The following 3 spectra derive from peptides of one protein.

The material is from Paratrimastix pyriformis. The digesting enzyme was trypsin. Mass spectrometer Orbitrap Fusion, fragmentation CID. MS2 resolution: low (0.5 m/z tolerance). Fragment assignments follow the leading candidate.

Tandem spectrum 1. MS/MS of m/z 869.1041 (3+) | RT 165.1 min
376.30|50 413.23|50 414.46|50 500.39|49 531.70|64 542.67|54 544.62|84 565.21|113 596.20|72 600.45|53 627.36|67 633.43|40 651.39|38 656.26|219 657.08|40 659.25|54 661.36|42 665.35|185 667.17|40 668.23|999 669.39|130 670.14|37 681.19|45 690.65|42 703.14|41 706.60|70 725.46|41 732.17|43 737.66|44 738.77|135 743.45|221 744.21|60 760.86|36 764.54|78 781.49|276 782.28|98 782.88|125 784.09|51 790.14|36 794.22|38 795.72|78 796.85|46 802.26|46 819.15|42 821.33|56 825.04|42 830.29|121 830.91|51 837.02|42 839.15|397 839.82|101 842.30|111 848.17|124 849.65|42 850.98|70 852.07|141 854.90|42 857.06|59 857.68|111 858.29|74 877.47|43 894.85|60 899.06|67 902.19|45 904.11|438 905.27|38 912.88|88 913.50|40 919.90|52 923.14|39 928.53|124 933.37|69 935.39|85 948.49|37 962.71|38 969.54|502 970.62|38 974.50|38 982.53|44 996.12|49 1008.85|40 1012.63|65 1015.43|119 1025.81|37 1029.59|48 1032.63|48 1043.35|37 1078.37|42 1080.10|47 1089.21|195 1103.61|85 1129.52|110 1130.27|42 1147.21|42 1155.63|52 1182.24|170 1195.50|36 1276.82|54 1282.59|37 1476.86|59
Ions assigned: 565.21: y10++ or b9++, 656.26: b11-H2O++ or b4+, 665.35: b11++, 668.23: y6+, 669.39: y6+ 13C, 738.77: y13++ or b12++, 743.45: b5+, 781.49: y7+, 830.29: b14-H2O++, 839.15: b14++ or y15-H2O++, 848.17: y15++, 904.11: b15-H2O++, 912.88: b15++, 928.53: y8+, 969.54: b16++, 982.53: b8+, 1015.43: y9+, 1089.21: b19++, 1129.52: y10+, 1182.24: b20++
Candidates, best first:
* [TMT6plex]-LAEISPAAM[Oxidation]AEFNSFLPAAWSH (prob. 99%)

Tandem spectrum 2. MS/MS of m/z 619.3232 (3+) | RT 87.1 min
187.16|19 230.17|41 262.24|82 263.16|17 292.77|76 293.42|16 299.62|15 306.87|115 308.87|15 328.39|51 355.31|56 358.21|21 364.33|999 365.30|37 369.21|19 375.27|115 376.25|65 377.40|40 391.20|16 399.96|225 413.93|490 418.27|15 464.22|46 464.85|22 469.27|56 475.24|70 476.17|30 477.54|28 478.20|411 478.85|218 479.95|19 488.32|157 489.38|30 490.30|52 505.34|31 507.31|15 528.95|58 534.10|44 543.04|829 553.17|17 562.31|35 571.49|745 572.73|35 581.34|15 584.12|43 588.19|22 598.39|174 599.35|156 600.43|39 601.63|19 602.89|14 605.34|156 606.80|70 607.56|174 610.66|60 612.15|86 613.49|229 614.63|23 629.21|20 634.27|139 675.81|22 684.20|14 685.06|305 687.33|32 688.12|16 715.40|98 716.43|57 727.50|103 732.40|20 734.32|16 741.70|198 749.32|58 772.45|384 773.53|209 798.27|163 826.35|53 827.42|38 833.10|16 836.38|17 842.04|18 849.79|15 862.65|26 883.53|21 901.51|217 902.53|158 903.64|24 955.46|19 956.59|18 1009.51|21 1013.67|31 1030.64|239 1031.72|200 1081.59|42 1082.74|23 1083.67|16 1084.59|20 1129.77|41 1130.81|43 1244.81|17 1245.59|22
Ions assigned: 262.24: y2+, 306.87: b4++, 364.33: b5++, 375.27: y3+, 413.93: b6++, 418.27: b2+, 469.27: b7-H2O++, 475.24: b3+, 476.17: b3+ 13C, 478.20: b7++, 488.32: y4+, 489.38: y4+ 13C, 543.04: b8++, 571.49: b9++, 598.39: y5-H2O+, 613.49: prec-H2O+++, 685.06: b11++, 715.40: y6+, 716.43: y6+ 13C, 741.70: b12++, 772.45: y7+, 773.53: y7+ 13C, 826.35: b6+, 883.53: y8-H2O+, 901.51: y8+, 902.53: y8+ 13C, 955.46: b7+, 1030.64: y9+, 1084.59: b8+, 1129.77: y10+
Candidates, best first:
* [TMT6plex]-MGGHDVEEGVQILSR (prob. 99%)

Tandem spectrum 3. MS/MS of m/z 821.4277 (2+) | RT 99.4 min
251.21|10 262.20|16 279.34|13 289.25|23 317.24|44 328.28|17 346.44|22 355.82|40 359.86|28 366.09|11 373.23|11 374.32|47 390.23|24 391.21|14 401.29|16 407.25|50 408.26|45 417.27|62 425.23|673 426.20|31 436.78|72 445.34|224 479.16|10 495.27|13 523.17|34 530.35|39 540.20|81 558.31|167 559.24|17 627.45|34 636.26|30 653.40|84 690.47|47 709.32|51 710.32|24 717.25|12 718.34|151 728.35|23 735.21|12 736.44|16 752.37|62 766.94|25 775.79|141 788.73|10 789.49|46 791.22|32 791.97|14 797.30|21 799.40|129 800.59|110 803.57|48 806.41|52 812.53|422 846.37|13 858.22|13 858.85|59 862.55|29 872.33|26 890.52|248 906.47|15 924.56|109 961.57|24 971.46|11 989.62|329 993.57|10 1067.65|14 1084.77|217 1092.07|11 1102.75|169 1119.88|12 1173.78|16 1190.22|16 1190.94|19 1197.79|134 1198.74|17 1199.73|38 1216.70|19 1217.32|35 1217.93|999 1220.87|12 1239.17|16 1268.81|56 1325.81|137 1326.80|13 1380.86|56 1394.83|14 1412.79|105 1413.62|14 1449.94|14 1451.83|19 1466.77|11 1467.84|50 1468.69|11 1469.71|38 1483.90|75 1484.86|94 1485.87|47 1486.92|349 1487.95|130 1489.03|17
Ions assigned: 289.25: a1+, 317.24: b1+, 346.44: a2+, 374.32: b2+, 407.25: y3-H2O+, 417.27: a3+, 425.23: y3+, 426.20: y3+ 13C, 445.34: b3+, 523.17: y4-NH3+, 530.35: a4+, 540.20: y4+, 558.31: b4+, 559.24: b4+ 13C, 636.26: y5-NH3+, 653.40: y5+, 690.47: a5+, 718.34: b5+, 752.37: y6+, 806.41: y7-NH3+, 812.53: prec-H2O++, 862.55: a7+, 890.52: b7+, 924.56: y8+, 961.57: a8+, 989.62: b8+, 1084.77: y9+ or b9-H2O+, 1102.75: b9+, 1197.79: y10+, 1198.74: y10+ 13C, 1199.73: b10-H2O+, 1217.93: b10+, 1268.81: y11+, 1325.81: y12+, 1326.80: y12+ 13C, 1380.86: b11+, 1467.84: b12+, 1468.69: b12+ 13C
Candidates, best first:
* [TMT6plex]-SGALC[Carbamidomethyl]TAVLDYSR (prob. 99%)

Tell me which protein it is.
Acetyl-CoA synthetase (PAPYR_1269, A0ABQ8UX06).

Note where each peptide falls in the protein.
SGALCTAVLDYSR (294-306), LAEISPAAMAEFNSFLPAAWSH (457-478), MGGHDVEEGVQILSR (547-561).

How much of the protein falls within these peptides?
Covered: 50 of 862 residues = 6%.